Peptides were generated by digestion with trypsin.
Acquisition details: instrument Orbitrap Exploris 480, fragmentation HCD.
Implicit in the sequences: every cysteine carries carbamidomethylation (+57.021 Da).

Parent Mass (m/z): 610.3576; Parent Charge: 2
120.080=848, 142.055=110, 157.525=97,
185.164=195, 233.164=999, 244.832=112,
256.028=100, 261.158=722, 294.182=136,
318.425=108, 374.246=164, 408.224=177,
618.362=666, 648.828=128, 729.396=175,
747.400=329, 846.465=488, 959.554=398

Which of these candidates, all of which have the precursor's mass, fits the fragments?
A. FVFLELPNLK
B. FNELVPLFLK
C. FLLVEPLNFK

FLLVEPLNFK, listed as C. Count the b and y ions that match: 2 for A, 0 for B and 8 for C.

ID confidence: 0.99
Peak labels:
mz,ion
120.08,immonium F
233.16,a2
261.16,b2
294.18,y2
374.25,b3
408.22,y3
618.36,y5
729.40,y6-H2O
747.40,y6
846.47,y7
959.55,y8